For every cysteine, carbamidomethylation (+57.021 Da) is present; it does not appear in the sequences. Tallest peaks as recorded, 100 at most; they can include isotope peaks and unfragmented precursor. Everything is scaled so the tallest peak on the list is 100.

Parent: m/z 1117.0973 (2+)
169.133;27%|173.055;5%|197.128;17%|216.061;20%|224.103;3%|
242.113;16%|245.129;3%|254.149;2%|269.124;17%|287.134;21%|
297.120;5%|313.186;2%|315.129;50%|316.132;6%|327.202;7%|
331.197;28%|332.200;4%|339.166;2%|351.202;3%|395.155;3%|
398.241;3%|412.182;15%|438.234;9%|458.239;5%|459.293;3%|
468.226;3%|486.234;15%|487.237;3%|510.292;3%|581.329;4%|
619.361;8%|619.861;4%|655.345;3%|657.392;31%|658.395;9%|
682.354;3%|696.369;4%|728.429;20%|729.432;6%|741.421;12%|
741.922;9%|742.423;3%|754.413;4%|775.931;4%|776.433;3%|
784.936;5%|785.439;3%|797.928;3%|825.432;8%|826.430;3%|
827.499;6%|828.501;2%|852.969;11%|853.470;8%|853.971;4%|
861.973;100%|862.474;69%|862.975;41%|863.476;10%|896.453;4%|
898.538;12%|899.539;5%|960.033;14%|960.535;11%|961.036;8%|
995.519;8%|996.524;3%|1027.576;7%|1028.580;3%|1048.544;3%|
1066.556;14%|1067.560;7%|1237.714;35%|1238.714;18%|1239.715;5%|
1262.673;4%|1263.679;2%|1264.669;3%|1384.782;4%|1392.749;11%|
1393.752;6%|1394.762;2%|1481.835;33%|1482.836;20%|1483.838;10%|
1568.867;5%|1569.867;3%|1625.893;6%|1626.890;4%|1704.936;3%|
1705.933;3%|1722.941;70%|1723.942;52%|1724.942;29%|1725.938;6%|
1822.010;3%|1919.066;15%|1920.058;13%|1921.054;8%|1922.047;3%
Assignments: 331.197 y3, 459.293 y4, 657.392 y6, 728.429 y7, 827.499 y8, 898.538 y9, 1027.576 y10, 1237.714 y12, 619.361 y12²⁺, 1384.782 y13, 1481.835 y14, 741.421 y14²⁺, 1568.867 y15, 784.936 y15²⁺, 1625.893 y16, 1722.941 y17, 861.973 y17²⁺, 1822.010 y18, 1919.066 y19, 960.033 y19²⁺, 216.061 b2, 315.129 b3, 412.182 b4, 313.186 y3-H2O, 775.931 y15-H2O²⁺, 1704.936 y17-H2O, 852.969 y17-H2O²⁺, 297.120 b3-H2O, 287.134 a3, 169.133 internal VP-CO, 197.128 internal VP, 224.103 internal PGS-H2O, 242.113 internal PGS, 245.129 internal PF, 254.149 internal GVP, 327.202 internal PTK, 339.166 internal PGSP, 351.202 internal PVPG, 398.241 internal APTK, 438.234 internal PVPGS, 486.234 internal PGSPF, 510.292 internal PLEAV, 581.329 internal PLEAVA, 655.345 internal PFPLEA, 316.132 b3 M+1, 332.200 y3 M+1, 487.237 internal PGSPF M+1, 619.861 y12²⁺ M+1, 658.395 y6 M+1, 729.432 y7 M+1, 741.922 y14²⁺ M+1, 742.423 y14²⁺ M+2, 776.433 y15-H2O²⁺ M+1, 785.439 y15²⁺ M+1, 828.501 y8 M+1, 853.470 y17-H2O²⁺ M+1, 853.971 y17-H2O²⁺ M+2, 862.474 y17²⁺ M+1, 862.975 y17²⁺ M+2, 863.476 y17²⁺ M+3, 899.539 y9 M+1, 960.535 y19²⁺ M+1, 961.036 y19²⁺ M+2, 1028.580 y10 M+1, 1238.714 y12 M+1, 1239.715 y12 M+2, 1482.836 y14 M+1, 1483.838 y14 M+2, 1569.867 y15 M+1, 1626.890 y16 M+1, 1705.933 y17-H2O M+1, 1723.942 y17 M+1, 1724.942 y17 M+2, 1725.938 y17 M+3, 1920.058 y19 M+1, 1921.054 y19 M+2, 1922.047 y19 M+3
Likeliest peptide: [+43.0058]-DGVPVPGSPFPLEAVAPTKPSK
Confidence: high, 99%
PTMs: carbamylation on the N-terminus | Molecular formula: C102H161N25O31 | Monoisotopic mass: 2232.1790 Da | Protein match: Filamin-A (FLNA, P21333) | Position in protein: 1048-1069 | Protein's organism: Homo sapiens | Order not shown by the fragments: D1-G2, P11-L12, P17-T18, P20-K22

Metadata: Sample origin: Homo sapiens. Sample conditions: material: saphenous vein tissue; clinical group: varicose vein; extract: 4 M guanidine hydrochloride extract. Fragmentation was done with HCD.